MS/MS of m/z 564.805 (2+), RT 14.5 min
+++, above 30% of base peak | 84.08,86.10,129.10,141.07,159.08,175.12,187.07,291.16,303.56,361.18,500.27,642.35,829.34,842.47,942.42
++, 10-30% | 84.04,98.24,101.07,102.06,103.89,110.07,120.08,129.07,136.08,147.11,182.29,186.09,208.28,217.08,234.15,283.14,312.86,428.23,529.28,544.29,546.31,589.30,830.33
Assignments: 147.11 (y1), 234.15 (y2), 291.16 (y3), 428.23 (y4), 642.35 (y6), 842.47 (y8), 529.28 (y11^2), 129.07 (b2), 186.09 (b3), 129.10 (y1-H2O), 101.07 (a2), 84.08 (imm. K-NH3), 86.10 (imm. L/I), 110.07 (imm. H)
Putative peptide: AGGTSLTLHGSK (99%)
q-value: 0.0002
Source protein: Plexin B1 (PLXNB1, E1B7F6)
Neutral mass: 1127.595 Da
Residues whose order the peaks leave open: S5-L6, T7-L8

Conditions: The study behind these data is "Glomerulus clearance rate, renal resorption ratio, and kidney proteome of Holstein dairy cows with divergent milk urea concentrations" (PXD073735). The biological source of the sample is Bos taurus. The proteins had been digested by trypsin. Acquisition was done on Q Exactive HF.